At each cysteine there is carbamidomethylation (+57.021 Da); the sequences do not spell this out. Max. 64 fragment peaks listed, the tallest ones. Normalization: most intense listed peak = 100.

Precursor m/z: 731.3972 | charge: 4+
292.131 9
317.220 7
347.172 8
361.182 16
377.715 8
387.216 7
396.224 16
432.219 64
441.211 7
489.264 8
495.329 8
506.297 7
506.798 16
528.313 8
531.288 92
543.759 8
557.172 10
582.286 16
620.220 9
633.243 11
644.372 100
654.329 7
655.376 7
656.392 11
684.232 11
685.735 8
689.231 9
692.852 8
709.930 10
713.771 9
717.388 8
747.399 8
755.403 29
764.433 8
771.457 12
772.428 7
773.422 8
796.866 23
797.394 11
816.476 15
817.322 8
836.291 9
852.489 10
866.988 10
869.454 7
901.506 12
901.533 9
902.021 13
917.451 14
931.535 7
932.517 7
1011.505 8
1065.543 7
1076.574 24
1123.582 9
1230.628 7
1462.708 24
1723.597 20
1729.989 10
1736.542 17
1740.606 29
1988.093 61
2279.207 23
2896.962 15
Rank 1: EKGVLQPILVRPSPDTAGEYQIVAGER, strong
Modifications: none
Elemental formula: C129H212N36O41
Calculated mass: 2921.5611 Da
Precursor mass error: -0.5 ppm
Intensity explained: 44%
Bonds covered: 8 of 26
Matched peaks: y_3 = 361.182, y_4 = 432.219, y_5 = 531.288, y_6 = 644.372, y_7 = 772.428, b_6 = 655.376, b_17^2 = 901.506, b_19 = 1988.093, b_21 = 2279.207, y_7-NH3 = 755.403, y_7-H2O^2 = 377.715, b_4-H2O = 396.224, int. YQ = 292.131

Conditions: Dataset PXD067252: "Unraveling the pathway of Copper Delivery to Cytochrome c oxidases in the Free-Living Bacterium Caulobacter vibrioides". The sample analysed here came from Caulobacter vibrioides NA1000. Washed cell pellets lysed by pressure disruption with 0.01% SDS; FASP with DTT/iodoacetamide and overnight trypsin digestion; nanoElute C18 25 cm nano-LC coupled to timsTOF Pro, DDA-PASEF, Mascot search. The sample: strain: NA1000; material: whole cells. Enzyme used for proteolysis: trypsin. Instrument for these spectra: timsTOF Pro.